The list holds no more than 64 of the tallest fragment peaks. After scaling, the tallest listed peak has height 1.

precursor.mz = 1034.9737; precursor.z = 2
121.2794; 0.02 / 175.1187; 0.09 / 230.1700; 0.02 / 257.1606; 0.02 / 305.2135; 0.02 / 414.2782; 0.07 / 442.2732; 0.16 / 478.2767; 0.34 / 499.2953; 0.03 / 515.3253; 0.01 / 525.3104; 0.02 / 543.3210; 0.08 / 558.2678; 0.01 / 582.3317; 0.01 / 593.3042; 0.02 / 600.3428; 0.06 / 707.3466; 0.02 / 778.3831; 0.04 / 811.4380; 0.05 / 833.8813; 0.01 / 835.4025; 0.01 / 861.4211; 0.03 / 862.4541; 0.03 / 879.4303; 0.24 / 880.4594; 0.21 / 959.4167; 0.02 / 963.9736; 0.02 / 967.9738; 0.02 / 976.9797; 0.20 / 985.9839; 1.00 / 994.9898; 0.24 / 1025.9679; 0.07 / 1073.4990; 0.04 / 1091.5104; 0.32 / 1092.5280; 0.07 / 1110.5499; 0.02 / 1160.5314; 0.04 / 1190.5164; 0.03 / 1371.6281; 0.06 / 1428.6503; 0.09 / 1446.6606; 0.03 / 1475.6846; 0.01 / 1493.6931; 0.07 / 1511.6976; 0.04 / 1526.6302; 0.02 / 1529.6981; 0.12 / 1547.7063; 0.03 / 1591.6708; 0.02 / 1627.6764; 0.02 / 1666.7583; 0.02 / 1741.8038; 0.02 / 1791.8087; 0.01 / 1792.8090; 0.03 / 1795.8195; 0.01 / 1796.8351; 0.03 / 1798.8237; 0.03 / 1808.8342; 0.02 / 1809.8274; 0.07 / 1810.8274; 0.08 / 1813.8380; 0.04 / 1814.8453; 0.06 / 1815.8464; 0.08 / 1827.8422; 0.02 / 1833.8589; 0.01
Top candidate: (tmtpro)-HTGPNS(ph)PDTANDGFVR [secure]
Chemical formula: C78[13C]7H131N24[15N]2O32P; Share of listed intensity explained: 72%; Bonds covered: 11 of 15; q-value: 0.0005
Identified fragments: 175.1187 y1; 257.1606 y2-NH3; 305.2135 whole tag; 414.2782 a1; 442.2732 b1; 478.2767 y4; 515.3253 a2; 525.3104 b2-H2O; 543.3210 b2; 582.3317 b3-H2O; 593.3042 y5; 600.3428 b3; 707.3466 y6; 778.3831 y7; 811.4380 b5; 861.4211 y8-H2O; 879.4303 y8; 880.4594 b6-H3PO4; 985.9839 parent-H3PO4 2+; 1025.9679 parent-H2O 2+; 1073.4990 y10-H2O; 1091.5104 y10; 1160.5314 y11-H3PO4; 1190.5164 b8; 1371.6281 y13-H3PO4; 1428.6503 y14-H3PO4; 1493.6931 b12-H3PO4; 1526.6302 y14; 1529.6981 y15-H3PO4; 1591.6708 b12; 1627.6764 y15

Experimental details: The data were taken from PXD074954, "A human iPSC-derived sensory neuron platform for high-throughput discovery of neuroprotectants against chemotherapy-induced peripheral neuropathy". The sample was prepared from Homo sapiens. Recorded for this sample: run type: fraction series; extract: Fe-NTA phosphopeptide enrichment; fraction: 19. Proteins were subjected to digestion with trypsin. Acquired on Orbitrap Ascend with HCD.